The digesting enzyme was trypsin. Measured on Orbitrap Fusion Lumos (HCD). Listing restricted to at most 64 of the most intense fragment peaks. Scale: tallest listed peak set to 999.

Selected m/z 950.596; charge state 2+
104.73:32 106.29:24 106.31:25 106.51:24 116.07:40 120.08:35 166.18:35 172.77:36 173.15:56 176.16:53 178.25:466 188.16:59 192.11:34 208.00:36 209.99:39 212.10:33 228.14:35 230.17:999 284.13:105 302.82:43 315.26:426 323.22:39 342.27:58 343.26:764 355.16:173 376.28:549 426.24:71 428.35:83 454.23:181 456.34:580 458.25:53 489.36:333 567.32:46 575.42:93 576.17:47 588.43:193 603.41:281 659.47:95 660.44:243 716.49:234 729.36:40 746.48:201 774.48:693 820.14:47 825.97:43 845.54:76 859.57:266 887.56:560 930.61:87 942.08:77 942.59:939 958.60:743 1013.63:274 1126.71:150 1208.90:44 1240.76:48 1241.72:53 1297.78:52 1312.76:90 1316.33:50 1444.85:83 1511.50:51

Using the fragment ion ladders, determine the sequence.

Precursor m/z = 950.596, charge = 2+, neutral mass = 1899.177 Da.

y ions read from the C-terminal end; the starting point is water plus a proton (19.018):
y1 376.28: +357.26 = K(+229.16)
y2 489.36: +113.08 = L/I
y3 588.43: +99.07 = V
y4 659.47: +71.04 = A
y5 716.49: +57.02 = G
y6 845.54: +129.05 = E
y7 942.59: +97.05 = P
y8 1013.63: +71.04 = A
y9 1126.71: +113.08 = L/I
y10 1240.76: +114.05 = N
y11 1297.78: +57.02 = G
y12 1444.85: +147.07 = F
Last y -> MH+ (whole peptide): 455.33 = maybe L/I + L/I, after taking off the terminal +229.16

b series, read from the N-terminus, starting from a proton (1.007):
b1 343.26: +342.25 = L/I with the terminal +229.16
b2 456.34: +113.08 = L/I
b3 603.41: +147.07 = F
b4 660.44: +57.03 = G
b5 774.48: +114.04 = N
b6 887.56: +113.08 = L/I
b7 958.60: +71.04 = A
b(n) 1241.72: +283.12 = possibly P + W
b(n) 1312.76: +71.04 = A
MH+ minus water minus the last b ion: 569.41 = a gap, left open

Peptide match [+229.1629]-ILFGNLAPEGAVIK[+229.1629]; calc. mass 1899.160 Da. Note that the steps do not separate L from I.

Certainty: 0.99
Annotated peaks:
- 120.08: imm(F)
- 228.14: internal NL
- 230.17: intact tag
- 284.13: internal PEG
- 315.26: a1
- 343.26: b1
- 355.16: internal APEG
- 376.28: y1
- 428.35: a2
- 454.23: internal PEGAV
- 456.34: b2
- 489.36: y2
- 567.32: internal PEGAVI
- 575.42: a3
- 588.43: y3
- 603.41: b3
- 659.47: y4
- 660.44: b4
- 716.49: y5
- 746.48: a5
- 774.48: b5
- 845.54: y6
- 859.57: a6
- 887.56: b6
- 930.61: a7
- 942.08: precursor-NH3++
- 942.59: y7
- 958.60: b7
- 1013.63: y8
- 1126.71: y9
- 1240.76: y10
- 1241.72: b10
- 1297.78: y11
- 1312.76: b11
- 1444.85: y12